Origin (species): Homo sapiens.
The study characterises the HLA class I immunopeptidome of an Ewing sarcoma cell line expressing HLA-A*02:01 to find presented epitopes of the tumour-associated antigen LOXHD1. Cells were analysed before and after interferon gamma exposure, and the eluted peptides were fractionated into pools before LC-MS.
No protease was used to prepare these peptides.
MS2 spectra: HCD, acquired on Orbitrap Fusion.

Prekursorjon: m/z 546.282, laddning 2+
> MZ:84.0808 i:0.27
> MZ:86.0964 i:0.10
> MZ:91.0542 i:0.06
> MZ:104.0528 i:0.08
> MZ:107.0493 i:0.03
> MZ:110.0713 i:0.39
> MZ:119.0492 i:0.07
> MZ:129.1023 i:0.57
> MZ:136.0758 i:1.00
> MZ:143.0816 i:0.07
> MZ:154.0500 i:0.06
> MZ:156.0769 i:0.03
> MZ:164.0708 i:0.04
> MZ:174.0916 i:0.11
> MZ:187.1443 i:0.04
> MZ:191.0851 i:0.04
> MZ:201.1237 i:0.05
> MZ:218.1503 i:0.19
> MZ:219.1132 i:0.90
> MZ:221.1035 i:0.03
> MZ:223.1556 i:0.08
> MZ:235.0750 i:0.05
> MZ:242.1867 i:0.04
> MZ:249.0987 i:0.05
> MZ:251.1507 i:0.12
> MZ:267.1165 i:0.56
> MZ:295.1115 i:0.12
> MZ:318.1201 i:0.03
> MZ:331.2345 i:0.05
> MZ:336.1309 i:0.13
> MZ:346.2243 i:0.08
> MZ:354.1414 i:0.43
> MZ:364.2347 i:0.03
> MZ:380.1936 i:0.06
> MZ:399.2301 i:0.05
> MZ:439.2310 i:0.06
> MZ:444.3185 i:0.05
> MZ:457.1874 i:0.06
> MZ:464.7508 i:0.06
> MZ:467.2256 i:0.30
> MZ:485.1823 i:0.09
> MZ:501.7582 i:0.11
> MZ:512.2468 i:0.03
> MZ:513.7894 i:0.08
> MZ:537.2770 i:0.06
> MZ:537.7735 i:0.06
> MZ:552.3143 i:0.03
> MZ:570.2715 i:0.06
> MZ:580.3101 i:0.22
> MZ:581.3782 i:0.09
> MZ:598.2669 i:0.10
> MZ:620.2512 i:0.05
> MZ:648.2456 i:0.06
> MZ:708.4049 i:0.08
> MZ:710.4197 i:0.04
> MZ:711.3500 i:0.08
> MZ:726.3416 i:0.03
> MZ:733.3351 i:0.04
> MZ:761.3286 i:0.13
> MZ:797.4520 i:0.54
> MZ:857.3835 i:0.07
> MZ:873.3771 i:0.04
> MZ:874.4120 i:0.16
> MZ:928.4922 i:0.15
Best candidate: YMSEHLLKA [secure, 99%]
PTMs: none
Molecular formula: C49H78N12O14S
Monoisotopic mass: 1090.5481 Da
Matched intensity: 64%
Cleavages seen: 8 of 8
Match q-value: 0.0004
Source protein: Serine/threonine-protein kinase PLK1 (PLK1, P53350)
Observed mass: 1090.549 Da
Marked peaks: 218.1503 y2, 331.2345 y3, 444.3185 y4, 581.3782 y5, 710.4197 y6, 797.4520 y7, 399.2301 y7^2+, 928.4922 y8, 464.7508 y8^2+, 295.1115 b2, 648.2456 b5, 761.3286 b6, 874.4120 b7, 501.7582 b8^2+, 201.1237 y2-NH3, 267.1165 a2, 620.2512 a5, 733.3351 a6, 537.2770 precursor-H2O^2+, 537.7735 precursor-NH3^2+, 223.1556 int. HL-CO, 242.1867 int. LK, 251.1507 int. HL, 336.1309 int. SEH-H2O, 354.1414 int. SEH, 364.2347 int. HLL, 380.1936 int. EHL, 467.2256 int. SEHL, 485.1823 int. MSEH, 84.0808 Imm-K-NH3, 86.0964 Imm-L/I, 104.0528 Imm-M, 110.0713 Imm-H, 136.0758 Imm-Y